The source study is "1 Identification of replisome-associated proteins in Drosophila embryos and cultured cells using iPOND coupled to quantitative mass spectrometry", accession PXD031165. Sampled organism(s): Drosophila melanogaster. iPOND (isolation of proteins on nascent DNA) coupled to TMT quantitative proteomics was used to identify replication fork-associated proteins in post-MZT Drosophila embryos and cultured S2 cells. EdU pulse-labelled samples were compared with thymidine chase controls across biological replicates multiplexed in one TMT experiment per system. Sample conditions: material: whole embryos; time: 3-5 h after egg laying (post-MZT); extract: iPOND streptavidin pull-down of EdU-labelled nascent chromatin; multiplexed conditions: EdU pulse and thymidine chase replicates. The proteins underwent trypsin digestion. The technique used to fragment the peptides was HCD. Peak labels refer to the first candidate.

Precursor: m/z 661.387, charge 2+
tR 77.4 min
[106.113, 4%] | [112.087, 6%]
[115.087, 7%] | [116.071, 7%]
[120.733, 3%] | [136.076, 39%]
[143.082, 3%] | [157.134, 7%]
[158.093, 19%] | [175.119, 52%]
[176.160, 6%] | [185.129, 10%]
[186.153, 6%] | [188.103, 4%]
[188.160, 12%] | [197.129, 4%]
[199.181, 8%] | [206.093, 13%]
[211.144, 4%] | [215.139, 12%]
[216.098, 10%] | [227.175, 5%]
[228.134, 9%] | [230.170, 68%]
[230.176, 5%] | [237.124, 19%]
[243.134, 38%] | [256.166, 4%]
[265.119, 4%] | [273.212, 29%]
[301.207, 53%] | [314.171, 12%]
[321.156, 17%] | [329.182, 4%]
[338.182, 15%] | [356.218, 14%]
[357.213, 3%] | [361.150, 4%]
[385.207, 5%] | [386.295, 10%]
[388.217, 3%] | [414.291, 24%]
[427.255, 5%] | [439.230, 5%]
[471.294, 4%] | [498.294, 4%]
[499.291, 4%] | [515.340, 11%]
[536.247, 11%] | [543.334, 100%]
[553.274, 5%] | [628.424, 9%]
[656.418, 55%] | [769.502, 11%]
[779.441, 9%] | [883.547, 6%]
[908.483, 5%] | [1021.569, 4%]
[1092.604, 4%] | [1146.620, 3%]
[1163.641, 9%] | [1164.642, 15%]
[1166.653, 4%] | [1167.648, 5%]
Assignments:
175.12	y_1 +R
338.18	y_2 +Y
439.23	y_3 +T
553.27	y_4 +N
779.44	y_6 +LI
908.48	y_7 +E
1021.57	y_8 +I
301.21	b_1 +(+229.16)-A
414.29	b_2 +I
543.33	b_3 +E
656.42	b_4 +L
769.50	b_5 +I
883.55	b_6 +N
158.09	y_1-NH3
321.16	y_2-NH3
536.25	y_4-NH3
273.21	a_1
386.30	a_2
515.34	a_3
628.42	a_4
188.10	int. NT-CO
199.18	int. LI-CO
215.14	int. IE-CO
216.10	int. NT
227.18	int. LI
228.13	int. IN
237.12	int. TY-CO
243.13	int. IE
265.12	int. TY
329.18	int. INT
356.22	int. IEL
112.09	immonium R-NH3
136.08	immonium Y
230.17	cleaved tag
Possible peptides:
1) (+229.16)-AIELINTYR [0.99]
Elemental formula: C57[13C]4H101N14[15N]O17 | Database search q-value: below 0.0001 | Protein's organism: Drosophila melanogaster | Residues whose order the peaks leave open: none